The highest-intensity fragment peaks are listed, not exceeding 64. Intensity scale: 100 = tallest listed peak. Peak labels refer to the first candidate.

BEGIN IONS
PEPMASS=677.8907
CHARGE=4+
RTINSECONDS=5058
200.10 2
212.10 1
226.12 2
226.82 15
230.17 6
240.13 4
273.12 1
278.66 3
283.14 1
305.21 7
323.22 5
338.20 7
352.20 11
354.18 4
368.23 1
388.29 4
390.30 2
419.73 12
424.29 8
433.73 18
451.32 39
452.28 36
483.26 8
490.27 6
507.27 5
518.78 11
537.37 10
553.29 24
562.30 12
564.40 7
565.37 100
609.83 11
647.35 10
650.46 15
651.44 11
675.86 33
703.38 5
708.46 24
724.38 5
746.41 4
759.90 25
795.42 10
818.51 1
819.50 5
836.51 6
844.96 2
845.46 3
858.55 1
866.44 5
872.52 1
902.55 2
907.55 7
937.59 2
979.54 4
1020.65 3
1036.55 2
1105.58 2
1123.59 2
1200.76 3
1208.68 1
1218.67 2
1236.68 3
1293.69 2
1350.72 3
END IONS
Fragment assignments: 451.32: y(1) +K(+304.21); 564.40: y(2) +I; 651.44: y(3) +S; 708.46: y(4) +G; 836.51: y(5) +Q; 907.55: y(6) +A; 1020.65: y(7) +L; 278.66: b(3)²⁺ +(+304.21)-HGG; 703.38: b(4) +F; 352.20: b(4)²⁺; 866.44: b(5) +Y; 433.73: b(5)²⁺; 979.54: b(6) +L; 490.27: b(6)²⁺; 1036.55: b(7) +G; 518.78: b(7)²⁺; 1123.59: b(8) +S; 562.30: b(8)²⁺; 1236.68: b(9) +I; 1293.69: b(10) +G; 647.35: b(10)²⁺; 1350.72: b(11) +G; 675.86: b(11)²⁺; 724.38: b(12)²⁺ +P; 759.90: b(13)²⁺ +A; 795.42: b(14)²⁺ +A; 844.96: b(15)²⁺ +V; 818.51: y(5)-H2O; 819.50: y(5)-NH3; 1105.58: b(8)-H2O; 553.29: b(8)-H2O²⁺; 1218.67: b(9)-H2O; 609.83: b(9)-H2O²⁺; 1208.68: a(9); 200.10: AQ internal; 212.10: GGP internal; 226.12: GPA internal; 240.13: PAA internal; 273.12: QGS internal; 283.14: GGPA internal; 452.28: PAAVL internal; 305.21: tag ion; 845.46: b(15)²⁺ iso1
Top hit: (+304.21)-HGGFYLGSIGGPAAVLAQGSIK(+304.21) [0.99]
Modifications: a TMTpro tag on the N-terminus and a TMTpro tag on K22
Molecular formula: C112[13C]14H200N28[15N]4O33
Mass error: +1.1 ppm
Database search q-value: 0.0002
Precursor neutral mass: 2707.534 Da
Residues the ladder does not order: H1-G3

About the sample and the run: Cleaved with trypsin. The instrument used was Orbitrap Fusion Lumos.